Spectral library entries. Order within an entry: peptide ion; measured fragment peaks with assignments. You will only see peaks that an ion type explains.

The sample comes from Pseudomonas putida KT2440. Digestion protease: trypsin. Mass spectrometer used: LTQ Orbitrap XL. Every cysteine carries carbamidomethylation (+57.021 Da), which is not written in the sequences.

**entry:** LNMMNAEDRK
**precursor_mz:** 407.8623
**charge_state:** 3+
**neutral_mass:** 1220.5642
       m/z norm. int. assignment
    86.097      100.0   imm. L/I
   104.053       28.9     imm. M
   129.102       27.6      y1-18
   130.086        8.8      y1-17
   147.113       28.5         y1
   218.096       10.1  int NM-28
   228.133        8.7         b2
   246.090        8.8     int NM
   303.215        4.9         y2
   432.204        2.3     y7(2+)
   497.727        2.4     y8(2+)
   546.234        5.0  y9-17(2+)
   547.290        2.5         y4
   618.319        8.5         y5
   732.365       27.2         y6
   863.396       14.8         y7
END
Confidence in the match: very strong, 99%

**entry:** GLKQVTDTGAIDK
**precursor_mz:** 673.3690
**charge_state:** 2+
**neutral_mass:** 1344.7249
       m/z norm. int. assignment
   129.102      100.0      y1-18
   143.118        4.0         a2
   147.113        6.2         y1
   262.140       13.7         y2
   299.208        3.6         b3
   409.256        3.3      b4-18
   427.265       13.0         b4
   526.335        5.9         b5
   588.315       27.0    y11(2+)
   604.329       14.1         y6
   664.858        5.8   p-17(2+)
   719.351        1.6         y7
   820.404       27.6         y8
   919.469       29.5         y9
  1030.508       12.0     y10-17
  1047.526       21.8        y10
END
Confidence in the match: strong, 90%
Competing matches: GLKQVTDSGAIEK (very weak, 10%)

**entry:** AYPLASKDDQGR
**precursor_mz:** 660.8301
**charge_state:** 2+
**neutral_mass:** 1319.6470
       m/z norm. int. assignment
   136.075        5.7     imm. Y
   183.149       10.9  int PL-28
   207.113       18.9         a2
   211.143        8.5     int PL
   235.107        4.9         b2
   282.181        4.9    int PLA
   332.161        2.7         b3
   360.200        7.5         y3
   438.717        2.6     y8(2+)
   495.256        2.5     y9(2+)
   534.775        1.2 y10-18(2+)
   543.780      100.0    y10(2+)
   590.253        2.4         y5
   625.306        1.2    y11(2+)
   805.377       11.6         y7
   876.414       17.9         y8
   989.498        2.6         y9
  1086.554       13.9        y10
END
Confidence in the match: very strong, 99%